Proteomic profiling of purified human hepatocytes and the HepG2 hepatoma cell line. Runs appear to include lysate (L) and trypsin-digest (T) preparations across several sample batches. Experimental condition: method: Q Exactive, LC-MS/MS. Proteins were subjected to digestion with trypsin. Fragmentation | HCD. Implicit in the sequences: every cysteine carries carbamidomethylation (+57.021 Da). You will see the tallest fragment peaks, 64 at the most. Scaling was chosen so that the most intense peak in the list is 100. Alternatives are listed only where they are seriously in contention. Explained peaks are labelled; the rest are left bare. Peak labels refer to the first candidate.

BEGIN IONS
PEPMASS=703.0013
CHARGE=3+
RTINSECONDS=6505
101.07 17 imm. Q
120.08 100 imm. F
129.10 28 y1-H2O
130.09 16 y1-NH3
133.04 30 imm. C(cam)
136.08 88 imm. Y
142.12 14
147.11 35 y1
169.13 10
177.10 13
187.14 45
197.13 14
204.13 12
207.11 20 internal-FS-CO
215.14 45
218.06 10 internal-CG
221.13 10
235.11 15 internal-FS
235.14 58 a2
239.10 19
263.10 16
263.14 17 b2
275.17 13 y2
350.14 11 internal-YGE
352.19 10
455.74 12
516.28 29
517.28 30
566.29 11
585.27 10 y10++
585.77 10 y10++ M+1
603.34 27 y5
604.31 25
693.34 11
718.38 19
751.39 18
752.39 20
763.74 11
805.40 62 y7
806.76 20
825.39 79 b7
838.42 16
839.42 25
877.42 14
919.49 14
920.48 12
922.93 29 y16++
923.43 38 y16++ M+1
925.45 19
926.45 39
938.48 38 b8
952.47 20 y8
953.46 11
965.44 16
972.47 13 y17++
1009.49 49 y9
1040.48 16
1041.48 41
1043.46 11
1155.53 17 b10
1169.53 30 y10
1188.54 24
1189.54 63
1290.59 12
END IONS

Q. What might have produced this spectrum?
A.
#1 YVGRYGEICGFSDTNLQK (prob. 99%)

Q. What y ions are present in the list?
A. y1, y2, y5, y7, y8, y9, y10, y16 and y17.

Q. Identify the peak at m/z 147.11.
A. The signal at m/z 147.11 corresponds to y1, namely the last residue (K), charge 1+.